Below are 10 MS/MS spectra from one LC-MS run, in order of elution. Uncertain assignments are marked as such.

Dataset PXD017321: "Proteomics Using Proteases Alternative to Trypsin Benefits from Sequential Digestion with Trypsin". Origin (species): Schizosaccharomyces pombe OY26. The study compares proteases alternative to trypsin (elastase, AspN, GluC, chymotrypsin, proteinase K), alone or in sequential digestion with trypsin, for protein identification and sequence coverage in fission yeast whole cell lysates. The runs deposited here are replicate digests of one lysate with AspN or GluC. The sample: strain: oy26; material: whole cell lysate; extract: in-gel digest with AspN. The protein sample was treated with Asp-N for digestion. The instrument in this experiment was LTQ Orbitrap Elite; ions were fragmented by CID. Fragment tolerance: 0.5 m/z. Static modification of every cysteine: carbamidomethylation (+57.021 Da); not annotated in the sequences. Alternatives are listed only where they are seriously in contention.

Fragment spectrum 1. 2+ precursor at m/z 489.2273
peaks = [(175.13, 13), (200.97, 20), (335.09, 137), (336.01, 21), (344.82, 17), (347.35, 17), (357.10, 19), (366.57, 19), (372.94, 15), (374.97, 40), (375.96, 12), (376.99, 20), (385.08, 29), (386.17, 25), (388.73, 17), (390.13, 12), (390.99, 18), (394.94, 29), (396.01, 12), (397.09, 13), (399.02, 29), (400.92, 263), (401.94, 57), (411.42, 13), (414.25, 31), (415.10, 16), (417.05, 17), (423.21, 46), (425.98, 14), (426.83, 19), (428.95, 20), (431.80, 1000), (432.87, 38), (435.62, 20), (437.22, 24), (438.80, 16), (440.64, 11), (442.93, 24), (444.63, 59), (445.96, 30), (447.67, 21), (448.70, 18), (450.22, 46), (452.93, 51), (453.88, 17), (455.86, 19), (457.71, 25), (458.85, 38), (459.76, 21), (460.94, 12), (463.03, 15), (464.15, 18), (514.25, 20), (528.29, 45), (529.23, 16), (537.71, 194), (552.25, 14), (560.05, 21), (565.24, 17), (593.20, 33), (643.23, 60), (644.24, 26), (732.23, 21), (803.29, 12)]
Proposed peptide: DIREECR
Posterior probability: 98%
Lower-ranked matches: none found
Fragment assignments:
y6^2: 431.80
y2: 335.09
b5: 643.23
y4: 593.20
b3: 385.08
b5 M+1: 644.24
y5-17: 732.23
a2: 200.97
b4: 514.25

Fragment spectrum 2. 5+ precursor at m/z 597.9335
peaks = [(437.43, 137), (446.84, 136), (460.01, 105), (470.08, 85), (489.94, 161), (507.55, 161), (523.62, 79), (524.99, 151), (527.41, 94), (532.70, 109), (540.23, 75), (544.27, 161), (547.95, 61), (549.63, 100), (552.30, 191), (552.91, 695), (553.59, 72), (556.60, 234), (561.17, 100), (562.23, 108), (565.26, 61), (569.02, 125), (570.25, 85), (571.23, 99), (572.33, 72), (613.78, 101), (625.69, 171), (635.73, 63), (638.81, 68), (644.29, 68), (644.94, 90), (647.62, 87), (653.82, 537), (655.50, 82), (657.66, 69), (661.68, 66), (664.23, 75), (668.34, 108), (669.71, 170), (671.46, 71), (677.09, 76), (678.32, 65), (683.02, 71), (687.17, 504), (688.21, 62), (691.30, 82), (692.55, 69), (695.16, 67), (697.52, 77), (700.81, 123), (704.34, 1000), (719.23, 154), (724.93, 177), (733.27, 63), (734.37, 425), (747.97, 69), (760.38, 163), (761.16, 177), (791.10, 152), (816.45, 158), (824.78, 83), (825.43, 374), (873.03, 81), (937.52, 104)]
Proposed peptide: no reliable match

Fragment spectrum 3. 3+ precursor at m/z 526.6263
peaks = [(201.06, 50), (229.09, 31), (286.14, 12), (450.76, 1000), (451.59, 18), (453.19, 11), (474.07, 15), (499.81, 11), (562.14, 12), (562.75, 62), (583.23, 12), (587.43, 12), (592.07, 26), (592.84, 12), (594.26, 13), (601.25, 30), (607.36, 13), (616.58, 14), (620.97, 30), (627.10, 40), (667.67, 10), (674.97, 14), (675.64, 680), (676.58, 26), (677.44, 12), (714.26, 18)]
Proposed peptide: DLPEPESPRRVAIV
Posterior probability: 60%
Lower-ranked matches: none found
Fragment assignments:
y12^3: 450.76
y12^2: 675.64
y10^2: 562.75
a2: 201.06
y11^2: 627.10
b2: 229.09

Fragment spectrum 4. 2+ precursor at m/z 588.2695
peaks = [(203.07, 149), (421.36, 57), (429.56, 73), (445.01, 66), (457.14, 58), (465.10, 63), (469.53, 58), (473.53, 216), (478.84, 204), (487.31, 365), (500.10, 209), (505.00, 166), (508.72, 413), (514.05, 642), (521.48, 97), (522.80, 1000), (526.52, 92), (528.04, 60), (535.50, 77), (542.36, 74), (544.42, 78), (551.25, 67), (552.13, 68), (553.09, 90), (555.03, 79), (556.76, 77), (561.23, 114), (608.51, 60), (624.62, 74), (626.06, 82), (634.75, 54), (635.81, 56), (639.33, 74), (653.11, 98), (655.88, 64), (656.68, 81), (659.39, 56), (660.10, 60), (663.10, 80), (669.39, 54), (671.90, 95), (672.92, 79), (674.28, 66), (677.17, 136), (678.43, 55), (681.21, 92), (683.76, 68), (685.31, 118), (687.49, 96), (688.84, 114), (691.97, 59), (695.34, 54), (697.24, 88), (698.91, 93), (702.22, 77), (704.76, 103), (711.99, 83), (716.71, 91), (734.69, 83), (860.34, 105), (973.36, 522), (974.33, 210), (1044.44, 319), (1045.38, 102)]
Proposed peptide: DGNEHGSYLAL
Posterior probability: 90%
Lower-ranked matches: none found
Fragment assignments:
b10^2: 522.80
b9: 973.36
b9^2: 487.31
b10: 1044.44
b9 M+1: 974.33
y2: 203.07
b8: 860.34
b10 M+1: 1045.38
b5: 553.09
b7: 697.24

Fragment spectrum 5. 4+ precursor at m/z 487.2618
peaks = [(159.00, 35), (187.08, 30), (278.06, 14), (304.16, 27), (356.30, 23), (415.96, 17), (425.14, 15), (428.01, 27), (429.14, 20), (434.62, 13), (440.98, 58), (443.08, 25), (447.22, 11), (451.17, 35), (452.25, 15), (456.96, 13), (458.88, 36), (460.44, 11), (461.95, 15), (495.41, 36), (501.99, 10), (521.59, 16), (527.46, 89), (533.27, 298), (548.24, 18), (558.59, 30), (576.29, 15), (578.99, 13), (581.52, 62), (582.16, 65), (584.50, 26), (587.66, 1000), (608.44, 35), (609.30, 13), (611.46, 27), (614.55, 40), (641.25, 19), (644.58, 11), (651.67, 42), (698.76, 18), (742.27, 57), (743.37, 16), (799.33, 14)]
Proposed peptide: DAYNSDISKLIEHKTLV
Posterior probability: 95%
Lower-ranked matches: none found
Fragment assignments:
y15^3: 587.66
b5-18 or y14^3: 533.27
y14-17^3 or y14-18^3: 527.46
y13^2: 742.27
a2: 159.00
b2: 187.08
y10^2: 584.50

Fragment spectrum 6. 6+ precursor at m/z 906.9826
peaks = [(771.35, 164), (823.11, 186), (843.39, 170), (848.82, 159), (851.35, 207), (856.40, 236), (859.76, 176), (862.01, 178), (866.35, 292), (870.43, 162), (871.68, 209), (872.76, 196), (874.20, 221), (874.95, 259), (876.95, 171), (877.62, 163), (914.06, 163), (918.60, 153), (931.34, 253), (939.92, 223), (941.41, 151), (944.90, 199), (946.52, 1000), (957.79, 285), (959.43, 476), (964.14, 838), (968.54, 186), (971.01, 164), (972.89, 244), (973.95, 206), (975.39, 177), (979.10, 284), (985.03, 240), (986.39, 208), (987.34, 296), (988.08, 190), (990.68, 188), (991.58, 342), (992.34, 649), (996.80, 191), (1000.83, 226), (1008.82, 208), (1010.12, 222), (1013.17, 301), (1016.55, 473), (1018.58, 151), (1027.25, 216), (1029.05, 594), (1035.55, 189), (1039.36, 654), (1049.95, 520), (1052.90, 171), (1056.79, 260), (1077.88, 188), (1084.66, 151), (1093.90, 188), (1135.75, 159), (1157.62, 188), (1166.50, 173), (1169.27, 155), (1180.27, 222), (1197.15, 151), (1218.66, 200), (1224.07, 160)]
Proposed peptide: no peptide assigned

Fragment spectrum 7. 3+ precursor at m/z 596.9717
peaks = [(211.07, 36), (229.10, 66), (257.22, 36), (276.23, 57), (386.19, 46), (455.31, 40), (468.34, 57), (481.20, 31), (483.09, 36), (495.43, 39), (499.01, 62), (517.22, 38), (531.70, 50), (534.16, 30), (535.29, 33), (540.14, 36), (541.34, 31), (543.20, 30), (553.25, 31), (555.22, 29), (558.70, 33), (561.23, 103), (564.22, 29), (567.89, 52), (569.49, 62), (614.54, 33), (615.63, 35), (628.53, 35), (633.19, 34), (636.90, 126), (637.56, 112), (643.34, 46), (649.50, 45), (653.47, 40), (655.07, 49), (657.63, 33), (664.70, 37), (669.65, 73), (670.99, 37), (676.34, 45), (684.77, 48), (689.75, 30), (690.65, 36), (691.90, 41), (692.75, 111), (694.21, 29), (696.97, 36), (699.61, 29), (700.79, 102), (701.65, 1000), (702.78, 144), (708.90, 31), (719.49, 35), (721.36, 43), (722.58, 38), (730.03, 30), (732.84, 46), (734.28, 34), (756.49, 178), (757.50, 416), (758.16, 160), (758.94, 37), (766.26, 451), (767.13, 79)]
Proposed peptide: DCLQLYYAMKLVSKG
Posterior probability: 40%
Lower-ranked matches: none found
Fragment assignments:
y13^2: 757.50
y11^2: 636.90
y12^2 or b11^2: 700.79
b4: 517.22

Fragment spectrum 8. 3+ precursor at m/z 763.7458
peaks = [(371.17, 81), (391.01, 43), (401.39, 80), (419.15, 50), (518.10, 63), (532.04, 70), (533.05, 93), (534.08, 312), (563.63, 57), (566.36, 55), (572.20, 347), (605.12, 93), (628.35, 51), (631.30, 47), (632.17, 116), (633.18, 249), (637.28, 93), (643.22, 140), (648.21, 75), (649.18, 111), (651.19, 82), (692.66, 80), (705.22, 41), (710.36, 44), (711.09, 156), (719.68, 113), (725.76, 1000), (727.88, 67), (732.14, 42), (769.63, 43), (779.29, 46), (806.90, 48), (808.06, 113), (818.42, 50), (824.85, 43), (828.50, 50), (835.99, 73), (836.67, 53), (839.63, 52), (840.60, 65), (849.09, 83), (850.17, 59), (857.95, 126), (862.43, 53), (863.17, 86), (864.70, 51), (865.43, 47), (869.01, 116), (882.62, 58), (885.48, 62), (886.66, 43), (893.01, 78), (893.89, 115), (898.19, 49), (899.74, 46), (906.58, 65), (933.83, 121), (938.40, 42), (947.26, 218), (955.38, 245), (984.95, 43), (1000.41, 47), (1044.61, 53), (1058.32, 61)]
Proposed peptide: DTFPDSSREELILSALRALR
Posterior probability: 70%
Lower-ranked matches: none found
Fragment assignments:
y19^3: 725.76
y15^3: 572.20
y15^2: 857.95
y12^2: 692.66

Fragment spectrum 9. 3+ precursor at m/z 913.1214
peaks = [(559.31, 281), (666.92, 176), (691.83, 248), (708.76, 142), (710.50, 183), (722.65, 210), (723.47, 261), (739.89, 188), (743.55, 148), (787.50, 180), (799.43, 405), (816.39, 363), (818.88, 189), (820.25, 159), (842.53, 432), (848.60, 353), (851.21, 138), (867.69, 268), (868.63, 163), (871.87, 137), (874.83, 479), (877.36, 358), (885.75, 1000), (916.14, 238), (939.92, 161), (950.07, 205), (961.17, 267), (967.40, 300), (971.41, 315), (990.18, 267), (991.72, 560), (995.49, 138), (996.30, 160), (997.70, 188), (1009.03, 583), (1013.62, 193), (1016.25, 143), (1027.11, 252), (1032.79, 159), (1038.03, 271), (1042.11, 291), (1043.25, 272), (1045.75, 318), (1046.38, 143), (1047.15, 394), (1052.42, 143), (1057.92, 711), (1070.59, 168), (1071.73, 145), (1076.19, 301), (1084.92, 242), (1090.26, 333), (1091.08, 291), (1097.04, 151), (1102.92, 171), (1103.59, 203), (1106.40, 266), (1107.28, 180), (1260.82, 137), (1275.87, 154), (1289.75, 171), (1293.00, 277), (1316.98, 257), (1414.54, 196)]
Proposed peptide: no confident match

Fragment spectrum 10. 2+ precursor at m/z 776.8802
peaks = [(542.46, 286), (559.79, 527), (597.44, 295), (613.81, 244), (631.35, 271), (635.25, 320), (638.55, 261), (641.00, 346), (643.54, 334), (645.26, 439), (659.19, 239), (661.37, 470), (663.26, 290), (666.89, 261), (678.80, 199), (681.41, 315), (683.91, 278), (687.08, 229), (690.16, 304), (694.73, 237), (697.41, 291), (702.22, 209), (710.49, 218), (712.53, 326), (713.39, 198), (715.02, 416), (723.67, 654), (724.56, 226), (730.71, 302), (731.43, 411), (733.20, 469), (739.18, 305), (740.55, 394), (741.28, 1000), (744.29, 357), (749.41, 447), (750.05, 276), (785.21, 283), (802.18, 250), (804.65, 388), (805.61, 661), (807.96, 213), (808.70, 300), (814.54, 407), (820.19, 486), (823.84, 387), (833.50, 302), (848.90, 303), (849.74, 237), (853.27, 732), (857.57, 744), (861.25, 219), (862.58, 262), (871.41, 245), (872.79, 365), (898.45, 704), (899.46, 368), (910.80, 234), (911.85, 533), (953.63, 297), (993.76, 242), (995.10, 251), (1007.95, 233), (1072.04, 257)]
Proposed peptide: no confident match